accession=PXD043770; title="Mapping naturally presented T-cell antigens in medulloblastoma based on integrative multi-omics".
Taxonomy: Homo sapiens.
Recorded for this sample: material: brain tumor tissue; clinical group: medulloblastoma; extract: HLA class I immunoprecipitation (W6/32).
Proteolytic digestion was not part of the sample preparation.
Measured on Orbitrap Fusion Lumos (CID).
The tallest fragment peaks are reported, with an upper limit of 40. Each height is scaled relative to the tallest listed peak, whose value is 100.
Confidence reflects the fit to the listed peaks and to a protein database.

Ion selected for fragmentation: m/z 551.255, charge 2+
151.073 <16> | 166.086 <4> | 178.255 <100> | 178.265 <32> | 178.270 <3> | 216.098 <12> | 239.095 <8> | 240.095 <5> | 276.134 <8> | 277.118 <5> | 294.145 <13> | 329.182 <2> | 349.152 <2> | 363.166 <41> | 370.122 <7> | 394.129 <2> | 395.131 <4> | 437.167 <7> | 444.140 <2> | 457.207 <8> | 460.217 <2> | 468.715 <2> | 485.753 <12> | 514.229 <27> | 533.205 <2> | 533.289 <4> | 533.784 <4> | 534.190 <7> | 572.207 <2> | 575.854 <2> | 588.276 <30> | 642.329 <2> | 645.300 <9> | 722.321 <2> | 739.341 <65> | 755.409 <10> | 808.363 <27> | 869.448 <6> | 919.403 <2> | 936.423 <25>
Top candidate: SQFPQGYQF [99%]
Modified residues: none
Monoisotopic mass: 1100.4927 Da
Intensity explained: 53%
Cleavages seen: 7 of 8
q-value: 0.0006
What each peak is: 166.086 [y(1)], 294.145 [y(2)], 457.207 [y(3)], 514.229 [y(4)], 739.341 [y(6)], 216.098 [b(2)], 363.166 [b(3)], 460.217 [b(4)], 588.276 [b(5)], 645.300 [b(6)], 808.363 [b(7)], 936.423 [b(8)], 276.134 [y(2)-H2O], 277.118 [y(2)-NH3], 722.321 [y(6)-NH3], 349.152 [internal-QGY]